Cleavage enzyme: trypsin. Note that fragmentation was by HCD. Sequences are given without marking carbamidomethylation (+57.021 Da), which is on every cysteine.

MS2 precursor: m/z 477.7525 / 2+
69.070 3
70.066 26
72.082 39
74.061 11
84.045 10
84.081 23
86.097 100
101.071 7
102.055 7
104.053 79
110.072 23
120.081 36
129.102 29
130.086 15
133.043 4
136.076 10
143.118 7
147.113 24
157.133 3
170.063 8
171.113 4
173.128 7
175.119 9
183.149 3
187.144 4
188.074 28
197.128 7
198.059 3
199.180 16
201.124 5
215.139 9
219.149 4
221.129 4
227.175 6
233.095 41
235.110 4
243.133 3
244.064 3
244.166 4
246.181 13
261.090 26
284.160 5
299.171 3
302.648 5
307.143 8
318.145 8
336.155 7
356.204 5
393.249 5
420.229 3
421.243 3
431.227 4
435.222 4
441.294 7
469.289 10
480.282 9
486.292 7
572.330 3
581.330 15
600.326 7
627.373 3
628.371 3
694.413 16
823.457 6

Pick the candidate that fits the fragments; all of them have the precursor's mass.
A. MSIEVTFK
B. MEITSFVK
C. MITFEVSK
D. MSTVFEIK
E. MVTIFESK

It is B, MEITSFVK. Matching the b and y ions to the spectrum gives 2 for A, 8 for B, 2 for C, 2 for D and 2 for E.

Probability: 99%
Assignments: {"72.082": "imm. V", "74.061": "imm. T", "84.045": "imm. E-H2O", "84.081": "imm. K-NH3", "86.097": "imm. L/I", "102.055": "imm. E", "104.053": "imm. M", "120.081": "imm. F", "129.102": "y1-H2O", "130.086": "y1-NH3", "147.113": "y1", "187.144": "int. IT-CO", "197.128": "int. IT-H2O", "215.139": "int. IT", "233.095": "a2", "243.133": "int. EI", "246.181": "y2", "261.090": "b2", "318.145": "int. TSF-H2O", "336.155": "int. TSF", "393.249": "y3", "435.222": "int. TSFV", "480.282": "y4", "581.330": "y5", "694.413": "y6", "823.457": "y7"}